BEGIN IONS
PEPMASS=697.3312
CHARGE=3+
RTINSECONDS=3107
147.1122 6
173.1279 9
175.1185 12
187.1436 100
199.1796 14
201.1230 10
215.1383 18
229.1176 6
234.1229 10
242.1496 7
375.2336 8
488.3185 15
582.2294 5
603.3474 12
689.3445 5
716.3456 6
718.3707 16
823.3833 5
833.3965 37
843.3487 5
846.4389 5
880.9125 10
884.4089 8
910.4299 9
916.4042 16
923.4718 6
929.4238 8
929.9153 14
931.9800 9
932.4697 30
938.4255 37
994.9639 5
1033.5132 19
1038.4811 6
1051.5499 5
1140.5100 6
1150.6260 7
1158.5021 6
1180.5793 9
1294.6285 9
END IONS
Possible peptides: {"TLDSQNHNFTVDDDITVR": 0.99}
Modifications: none
Molecular formula: C87H136N26O34
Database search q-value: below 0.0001
Precursor neutral mass: 2088.972 Da
Assigned peaks: a2 (187.1436), y16^2 (938.4255), y7 (833.3965), y8 (932.4697), y9 (1033.5132), b2 (215.1383), y6 (718.3707), y4 (488.3185), y16-NH3^2 (929.9153), y5 (603.3474), y1 (175.1185), y15^2 (880.9125), internal TV (201.1230), y10 (1180.5793), y11 (1294.6285), internal TV-CO (173.1279), y16-H2O^2 (929.4238), y3 (375.2336), b10-H2O (1140.5100), internal LD (229.1176), y12^2 (716.3456), y17^2 (994.9639)

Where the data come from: The sample was taken from Nasonia vitripennis. Cleaved with trypsin. The instrument used was Q Exactive HF.